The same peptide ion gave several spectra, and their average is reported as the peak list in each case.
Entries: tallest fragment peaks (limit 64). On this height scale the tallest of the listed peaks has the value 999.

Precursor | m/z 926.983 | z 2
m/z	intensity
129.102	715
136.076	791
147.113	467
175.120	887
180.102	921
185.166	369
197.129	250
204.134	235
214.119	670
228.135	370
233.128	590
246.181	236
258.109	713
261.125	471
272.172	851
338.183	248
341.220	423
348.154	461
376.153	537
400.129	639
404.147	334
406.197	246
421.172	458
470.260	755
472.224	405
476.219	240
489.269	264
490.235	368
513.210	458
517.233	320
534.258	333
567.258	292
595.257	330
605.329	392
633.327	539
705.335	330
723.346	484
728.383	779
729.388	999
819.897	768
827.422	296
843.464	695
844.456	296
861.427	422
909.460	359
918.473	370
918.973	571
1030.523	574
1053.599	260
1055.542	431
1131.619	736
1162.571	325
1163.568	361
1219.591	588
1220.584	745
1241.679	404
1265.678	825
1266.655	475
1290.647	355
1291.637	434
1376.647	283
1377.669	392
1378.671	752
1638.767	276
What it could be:
* C[+39.9949]QQIVTSPVLSPEQKR, good
Intensity explained: 15%
From protein: Uncharacterized protein YjjI (yjjI, P37342)
Organism: Escherichia coli
Residues the ladder does not order: C1-Q3, T6-S7, P8-K15
Assignments: {"175.120": "y(1)", "470.260": "y(8)-NH3++", "400.129": "b(3)", "918.973": "precursor-NH3++ iso1", "513.210": "b(4)", "1241.679": "y(11)", "918.473": "precursor-NH3++", "595.257": "b(5)-NH3", "1053.599": "y(9)"}

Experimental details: The biological source of the sample is Escherichia coli. Fragmentation type: HCD.